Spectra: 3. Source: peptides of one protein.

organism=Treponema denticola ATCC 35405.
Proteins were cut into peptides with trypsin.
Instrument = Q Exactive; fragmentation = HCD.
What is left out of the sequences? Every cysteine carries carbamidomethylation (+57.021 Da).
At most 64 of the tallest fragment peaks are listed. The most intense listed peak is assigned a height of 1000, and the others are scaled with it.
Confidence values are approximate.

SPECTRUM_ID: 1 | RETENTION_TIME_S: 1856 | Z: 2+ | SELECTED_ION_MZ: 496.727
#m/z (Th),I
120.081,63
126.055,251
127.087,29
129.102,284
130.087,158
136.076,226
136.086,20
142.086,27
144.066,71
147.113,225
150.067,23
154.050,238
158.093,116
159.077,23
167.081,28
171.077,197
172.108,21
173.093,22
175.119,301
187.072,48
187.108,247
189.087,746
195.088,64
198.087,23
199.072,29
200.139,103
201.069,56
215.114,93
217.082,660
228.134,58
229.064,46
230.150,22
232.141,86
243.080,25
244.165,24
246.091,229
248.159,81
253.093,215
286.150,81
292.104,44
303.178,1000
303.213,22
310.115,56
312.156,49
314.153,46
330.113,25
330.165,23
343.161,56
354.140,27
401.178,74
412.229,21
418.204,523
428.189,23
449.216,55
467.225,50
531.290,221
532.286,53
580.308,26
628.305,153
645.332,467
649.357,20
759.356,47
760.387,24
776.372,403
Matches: {"SEMNIDAGR": "99%"}
Assignments:
175.119	y1+ +R
232.141	y2+ +G
303.178	y3+ +A
418.204	y4+ +D
531.290	y5+ +I
645.332	y6+ +N
776.372	y7+ +M
217.082	b2+ +SE
158.093	y1-NH3+
215.114	y2-NH3+
286.150	y3-NH3+
401.178	y4-NH3+
628.305	y6-NH3+
199.072	b2-H2O+
330.113	b3-H2O+
189.087	a2+
159.077	int. DA-CO
187.072	int. DA
200.139	int. NI-CO
228.134	int. NI
246.091	int. MN
343.161	int. NID

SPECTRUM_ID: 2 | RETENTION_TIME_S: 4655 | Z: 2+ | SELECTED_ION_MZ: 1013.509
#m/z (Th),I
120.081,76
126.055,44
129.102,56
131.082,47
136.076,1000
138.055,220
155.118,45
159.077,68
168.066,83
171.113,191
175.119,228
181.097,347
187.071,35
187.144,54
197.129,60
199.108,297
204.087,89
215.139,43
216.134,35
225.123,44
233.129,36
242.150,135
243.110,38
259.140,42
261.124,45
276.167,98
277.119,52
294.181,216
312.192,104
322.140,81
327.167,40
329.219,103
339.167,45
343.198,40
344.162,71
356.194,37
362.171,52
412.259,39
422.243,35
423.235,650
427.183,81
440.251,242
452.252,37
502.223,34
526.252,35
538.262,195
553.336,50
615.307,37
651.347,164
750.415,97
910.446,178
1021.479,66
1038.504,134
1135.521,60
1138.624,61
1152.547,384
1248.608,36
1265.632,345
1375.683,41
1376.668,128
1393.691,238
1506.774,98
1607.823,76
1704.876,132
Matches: {"SAYPTLQLNQCVLDFTR": "99%"}
Assignments:
175.119	y1+ +R
276.167	y2+ +T
423.235	y3+ +F
538.262	y4+ +D
651.347	y5+ +L
750.415	y6+ +V
910.446	y7+ +C
1038.504	y8+ +Q
1152.547	y9+ +N
1265.632	y10+ +L
1393.691	y11+ +Q
1506.774	y12+ +L
1607.823	y13+ +T
1704.876	y14+ +P
159.077	b2+ +SA
322.140	b3+ +Y
259.140	y2-NH3+
1021.479	y8-NH3+
1135.521	y9-NH3+
1248.608	y10-NH3+
1376.668	y11-NH3+
131.082	a2+
171.113	int. PT-CO
181.097	int. PT-H2O
187.144	int. TL-CO
197.129	int. TL-H2O
199.108	int. PT
215.139	int. TL
233.129	int. YP-CO
242.150	int. LQ
243.110	int. NQ
261.124	int. YP
294.181	int. PTL-H2O
312.192	int. PTL
343.198	int. TLQ
344.162	int. YPT-H2O
356.194	int. QLN
362.171	int. YPT
440.251	int. PTLQ
553.336	int. PTLQL
120.081	imm F
136.076	imm Y

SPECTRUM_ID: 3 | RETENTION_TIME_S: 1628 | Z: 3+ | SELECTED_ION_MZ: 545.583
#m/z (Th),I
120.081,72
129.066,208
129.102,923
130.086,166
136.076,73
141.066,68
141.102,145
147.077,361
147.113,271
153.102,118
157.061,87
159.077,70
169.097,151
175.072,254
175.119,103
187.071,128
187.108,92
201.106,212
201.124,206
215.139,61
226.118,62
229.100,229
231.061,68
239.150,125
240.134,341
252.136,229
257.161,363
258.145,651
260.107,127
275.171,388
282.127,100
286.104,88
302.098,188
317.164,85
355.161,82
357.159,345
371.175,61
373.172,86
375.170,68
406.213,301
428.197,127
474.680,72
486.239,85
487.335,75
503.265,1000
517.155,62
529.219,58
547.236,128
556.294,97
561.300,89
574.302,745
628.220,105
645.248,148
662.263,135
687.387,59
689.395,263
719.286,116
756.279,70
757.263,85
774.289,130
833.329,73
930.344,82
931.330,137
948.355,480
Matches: {"SSEKDDGNDIAPMQK": "99%"}
Assignments:
147.113	y1+ +K
275.171	y2+ +Q
406.213	y3+ +M
503.265	y4+ +P
252.136	y4++
574.302	y5+ +A
687.387	y6+ +I
175.072	b2+ +SS
547.236	b5+ +EKD
662.263	b6+ +D
719.286	b7+ +G
833.329	b8+ +N
948.355	b9+ +D
474.680	b9++
129.102	y1-H2O+
130.086	y1-NH3+
257.161	y2-H2O+
258.145	y2-NH3+
486.239	y4-NH3+
157.061	b2-H2O+
286.104	b3-H2O+
930.344	b9-H2O+
931.330	b9-NH3+
147.077	a2+
141.102	int. AP-CO
169.097	int. AP
201.106	int. PM-CO
229.100	int. PM
231.061	int. DD
260.107	int. MQ
355.161	int. EKD-H2O
357.159	int. PMQ
373.172	int. EKD
428.197	int. APMQ

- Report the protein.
  TldD/PmbA family protein (TDE_1292, Q73N63).

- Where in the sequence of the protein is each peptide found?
  SEMNIDAGR (35-43), SSEKDDGNDIAPMQK (91-105), SAYPTLQLNQCVLDFTR (134-150).

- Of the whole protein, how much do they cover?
  That is 41 of 435 residues, so 9%.